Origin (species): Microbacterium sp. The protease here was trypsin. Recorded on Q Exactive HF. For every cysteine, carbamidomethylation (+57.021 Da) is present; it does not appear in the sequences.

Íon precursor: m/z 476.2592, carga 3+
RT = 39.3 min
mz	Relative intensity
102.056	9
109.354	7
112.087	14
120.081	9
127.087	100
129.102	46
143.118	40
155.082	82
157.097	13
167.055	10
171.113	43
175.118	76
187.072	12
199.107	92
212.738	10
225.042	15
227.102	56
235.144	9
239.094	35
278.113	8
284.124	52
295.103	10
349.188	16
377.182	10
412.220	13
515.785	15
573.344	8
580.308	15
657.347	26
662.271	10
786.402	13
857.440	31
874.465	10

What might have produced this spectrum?
IGPEGVATELRER (0.99)

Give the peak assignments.
175.12 [y1], 573.34 [y4], 874.47 [y7], 515.79 [y9++], 580.31 [y10++], 657.35 [y12++], 171.11 [b2], 786.40 [y6-NH3], 857.44 [y7-NH3], 143.12 [a2], 284.12 [int GPE], 102.06 [E immonium], 112.09 [R-NH3 immonium]

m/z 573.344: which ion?
The peak at m/z 573.344 is y4: the last 4 residues (LRER), charge 1+.

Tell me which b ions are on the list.
b2.

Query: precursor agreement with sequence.
Theoretical m/z 476.2598; mass error -1.3 ppm.